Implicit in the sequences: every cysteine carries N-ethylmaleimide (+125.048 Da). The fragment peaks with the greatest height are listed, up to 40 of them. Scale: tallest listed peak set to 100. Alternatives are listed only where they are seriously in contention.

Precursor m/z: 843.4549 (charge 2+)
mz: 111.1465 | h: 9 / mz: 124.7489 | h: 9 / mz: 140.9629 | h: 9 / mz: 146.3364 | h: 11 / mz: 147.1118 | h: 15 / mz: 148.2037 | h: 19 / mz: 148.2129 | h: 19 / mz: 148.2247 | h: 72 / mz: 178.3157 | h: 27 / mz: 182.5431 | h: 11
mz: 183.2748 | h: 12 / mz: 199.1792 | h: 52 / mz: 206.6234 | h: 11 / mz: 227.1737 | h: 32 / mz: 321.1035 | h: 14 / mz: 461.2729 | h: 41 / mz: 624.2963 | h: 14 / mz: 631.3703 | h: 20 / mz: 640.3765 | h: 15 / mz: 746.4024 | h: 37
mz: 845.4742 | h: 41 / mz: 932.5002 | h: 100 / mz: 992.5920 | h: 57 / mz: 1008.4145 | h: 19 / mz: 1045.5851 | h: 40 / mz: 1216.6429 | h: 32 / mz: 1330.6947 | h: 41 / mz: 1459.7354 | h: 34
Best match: LLENGNLSVDAVTNVK [0.99]
Mods: none
Calculated mass: 1684.8996 Da
Precursor error: -2.6 ppm
Explained intensity: 61%
Order not shown by the fragments: G5-N6, A11-V12, T13-V15
Assignments: {"y1": 147.1118, "y4": 461.2729, "y6": 631.3703, "y7": 746.4024, "y8": 845.4742, "y9": 932.5002, "y10": 1045.5851, "y12": 1216.6429, "y13": 1330.6947, "y14": 1459.7354, "b2": 227.1737, "b6-NH3": 624.2963, "a2": 199.1792}

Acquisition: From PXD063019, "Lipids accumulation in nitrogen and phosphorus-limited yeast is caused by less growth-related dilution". Organisms in this study: Yarrowia lipolytica and Rhodotorula toruloides. Conditions of this sample: strain: IFO0880; material: cells; method: label-free data-dependent acquisition, Orbitrap Fusion Lumos. Digestion of the proteins employed trypsin. The experiment used HCD for fragmentation.